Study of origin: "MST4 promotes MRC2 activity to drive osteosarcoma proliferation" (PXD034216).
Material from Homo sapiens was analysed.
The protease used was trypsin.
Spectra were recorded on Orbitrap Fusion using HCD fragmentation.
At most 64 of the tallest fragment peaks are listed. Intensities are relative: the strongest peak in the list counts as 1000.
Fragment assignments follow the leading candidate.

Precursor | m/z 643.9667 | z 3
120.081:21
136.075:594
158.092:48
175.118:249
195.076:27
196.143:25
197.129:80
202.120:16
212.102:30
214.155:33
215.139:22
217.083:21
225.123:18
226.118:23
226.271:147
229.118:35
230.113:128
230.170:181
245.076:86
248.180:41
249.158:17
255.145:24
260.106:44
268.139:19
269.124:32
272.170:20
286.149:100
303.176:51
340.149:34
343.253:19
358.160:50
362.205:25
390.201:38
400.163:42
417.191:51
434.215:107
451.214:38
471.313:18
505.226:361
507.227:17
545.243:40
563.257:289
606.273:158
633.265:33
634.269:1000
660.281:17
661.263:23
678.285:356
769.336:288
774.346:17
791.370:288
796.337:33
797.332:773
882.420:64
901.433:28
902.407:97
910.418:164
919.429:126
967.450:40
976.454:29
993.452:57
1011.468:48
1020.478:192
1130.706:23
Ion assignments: [(175.118, "y1"), (303.176, "y2"), (434.215, "y3"), (563.257, "y4"), (678.285, "y5"), (791.370, "y6"), (919.429, "y7"), (1020.478, "y8"), (390.201, "b1"), (505.226, "b2"), (634.269, "b3"), (797.332, "b4"), (910.418, "b5"), (1011.468, "b6"), (158.092, "y1-17"), (286.149, "y2-17"), (417.191, "y3-17"), (545.243, "y4-18"), (660.281, "y5-18"), (661.263, "y5-17"), (774.346, "y6-17"), (902.407, "y7-17"), (451.214, "y7-18^2"), (993.452, "b6-18"), (362.205, "a1"), (606.273, "a3"), (769.336, "a4"), (882.420, "a5"), (197.129, "internal IT-18"), (202.120, "internal TQ-28"), (212.102, "internal TQ-18"), (215.139, "internal IT"), (217.083, "internal DE-28"), (229.118, "internal LD"), (230.113, "internal TQ"), (245.076, "internal DE"), (260.106, "internal MQ"), (340.149, "internal LDE-18"), (358.160, "internal LDE"), (136.075, "Y immonium"), (230.170, "cleaved tag")]
Proposed peptide: [TMT6plex]-C[Carbamidomethyl]DEYITQLDEMQR, 0.99
Mods: a TMT 6/10/11-plex tag on the N-terminus and carbamidomethylation on C1 | Share of listed intensity explained: 90% | Backbone bonds with an ion: 12 of 12 | From protein: Protein bicaudal D homolog 2 (BICD2, Q8TD16) | Protein positions: 754-766 | Measured neutral mass: 1928.878 Da | Order not fixed by the main ion series: none